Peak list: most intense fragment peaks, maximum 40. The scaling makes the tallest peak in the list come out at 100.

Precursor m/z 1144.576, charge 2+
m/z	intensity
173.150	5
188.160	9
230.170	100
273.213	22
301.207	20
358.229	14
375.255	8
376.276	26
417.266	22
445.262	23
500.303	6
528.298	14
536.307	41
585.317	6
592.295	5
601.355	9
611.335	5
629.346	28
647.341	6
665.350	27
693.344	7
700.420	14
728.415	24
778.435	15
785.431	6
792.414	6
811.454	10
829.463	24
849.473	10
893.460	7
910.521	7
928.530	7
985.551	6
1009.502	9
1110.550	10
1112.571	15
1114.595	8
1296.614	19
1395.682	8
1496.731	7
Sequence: (tmt)-AGSM(ox)TVTVGETC(cam)ALEC(cam)K(tmt) (prob. 0.99)
Molecular formula: C88[13C]8H164N22[15N]2O33S3
Monoisotopic mass: 2287.1264 Da
Protein match: Titin (Ttn, A2ASS6)
Protein positions: 6598-6614
Species: Mus musculus
Annotation: y1 at 376.276, y2 at 536.307, y3 at 665.350, y4 at 778.435, y5 at 849.473, y6 at 1009.502, y7 at 1110.550, y9 at 1296.614, y10 at 1395.682, y11 at 1496.731, b1 at 301.207, b2 at 358.229, b3 at 445.262, b4 at 592.295, b5 at 693.344, b6 at 792.414, b7 at 893.460, y3-H2O at 647.341, b4-CH4SO at 528.298, b5-CH4SO at 629.346, b6-CH4SO at 728.415, b7-CH4SO at 829.463, b8-CH4SO at 928.530, b9-CH4SO at 985.551, b10-CH4SO at 1114.595, a1 at 273.213, a3 at 417.266, parent-CH4SO 2+ at 1112.571, cleaved tag at 230.170

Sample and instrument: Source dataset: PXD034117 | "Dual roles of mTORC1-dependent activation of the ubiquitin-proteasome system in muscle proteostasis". In terms of species, the sample is from Mus musculus. Sample conditions: material: skeletal muscle. For digestion, trypsin was used. Mass spectrometer: Q Exactive HF.